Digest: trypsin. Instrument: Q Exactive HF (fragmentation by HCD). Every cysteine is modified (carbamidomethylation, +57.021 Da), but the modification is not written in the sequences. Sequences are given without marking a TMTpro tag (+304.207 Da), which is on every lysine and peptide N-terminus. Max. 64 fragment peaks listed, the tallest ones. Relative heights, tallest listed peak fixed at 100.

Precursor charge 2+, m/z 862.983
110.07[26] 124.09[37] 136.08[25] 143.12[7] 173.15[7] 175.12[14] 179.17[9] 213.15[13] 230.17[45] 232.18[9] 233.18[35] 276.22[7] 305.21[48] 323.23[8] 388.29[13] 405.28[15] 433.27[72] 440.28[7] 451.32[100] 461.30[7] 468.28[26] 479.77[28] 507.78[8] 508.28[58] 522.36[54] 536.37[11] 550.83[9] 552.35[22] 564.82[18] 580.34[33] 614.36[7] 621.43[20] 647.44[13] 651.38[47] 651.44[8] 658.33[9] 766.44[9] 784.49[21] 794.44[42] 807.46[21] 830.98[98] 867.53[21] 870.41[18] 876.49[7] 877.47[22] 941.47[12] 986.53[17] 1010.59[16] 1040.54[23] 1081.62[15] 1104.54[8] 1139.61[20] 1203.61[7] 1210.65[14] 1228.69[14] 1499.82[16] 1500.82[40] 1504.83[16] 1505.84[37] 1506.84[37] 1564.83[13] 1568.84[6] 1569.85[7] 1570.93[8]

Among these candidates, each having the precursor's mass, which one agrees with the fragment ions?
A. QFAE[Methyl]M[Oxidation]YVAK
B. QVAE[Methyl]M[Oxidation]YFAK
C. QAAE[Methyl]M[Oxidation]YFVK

Choice A, QFAE[Methyl]M[Oxidation]YVAK. Matches (b and y ions) = 11 for A, 4 for B and 2 for C.

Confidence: 0.90
Assignments:
136.08 → imm(Y)
305.21 → cleaved tag
405.28 → a1
433.27 → b1
451.32 → y1
522.36 → y2
552.35 → a2
580.34 → b2
621.43 → y3
651.38 → b3
766.44 → a4
784.49 → y4
794.44 → b4
830.98 → precursor-CH4SO(2+)
867.53 → y5-CH4SO
877.47 → b5-CH4SO
941.47 → b5
1010.59 → y6-CH4SO
1040.54 → b6-CH4SO
1081.62 → y7-CH4SO
1104.54 → b6
1139.61 → b7-CH4SO
1203.61 → b7
1210.65 → b8-CH4SO
1228.69 → y8-CH4SO